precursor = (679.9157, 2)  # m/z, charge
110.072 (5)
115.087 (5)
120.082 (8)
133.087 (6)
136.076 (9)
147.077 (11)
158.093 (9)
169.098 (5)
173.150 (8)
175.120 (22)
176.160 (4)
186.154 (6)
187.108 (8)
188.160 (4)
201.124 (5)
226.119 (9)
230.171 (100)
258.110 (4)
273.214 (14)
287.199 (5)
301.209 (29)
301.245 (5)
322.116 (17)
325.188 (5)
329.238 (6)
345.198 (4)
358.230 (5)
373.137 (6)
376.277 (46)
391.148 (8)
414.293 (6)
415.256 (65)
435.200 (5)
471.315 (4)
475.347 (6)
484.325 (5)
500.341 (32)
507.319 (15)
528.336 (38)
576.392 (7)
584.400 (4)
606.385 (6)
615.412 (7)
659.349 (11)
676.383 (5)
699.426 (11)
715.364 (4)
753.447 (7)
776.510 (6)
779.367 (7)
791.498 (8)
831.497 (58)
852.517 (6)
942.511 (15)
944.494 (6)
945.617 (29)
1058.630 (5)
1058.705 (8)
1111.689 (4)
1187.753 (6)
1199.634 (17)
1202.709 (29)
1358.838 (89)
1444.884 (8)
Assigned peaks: 376.277 [y1] | 507.319 [y2] | 606.385 [y3] | 831.497 [y5] | 1058.630 [y8] | 301.209 [b1] | 358.230 [b2] | 415.256 [b3] | 528.336 [b4] | 753.447 [b6] | 852.517 [b7] | 273.214 [a1] | 500.341 [a4] | 325.188 [int. PQV] | 230.171 [whole tag]
Top hit: (tmt)-AGGIPQVMK(tmt), almost certain
Elemental formula: C55[13C]8H109N13[15N]2O15S
Calculated monoisotopic mass: 1357.8157 Da
Cleavages seen: 7 of 8
Source protein: Dihydroxy-acid dehydratase (ilvD, Q0K7F8)
Protein positions: 321-329

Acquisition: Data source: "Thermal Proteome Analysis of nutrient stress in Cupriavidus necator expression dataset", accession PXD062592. Derived from Cupriavidus necator H16. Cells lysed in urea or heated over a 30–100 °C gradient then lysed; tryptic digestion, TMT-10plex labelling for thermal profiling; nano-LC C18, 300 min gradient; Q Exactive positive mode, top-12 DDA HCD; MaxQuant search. Sample conditions: strain: H16; material: cells. The peptides come from proteins digested with trypsin. Acquired on Q Exactive. The software merged each recognised isotope cluster into one peak at charge 1.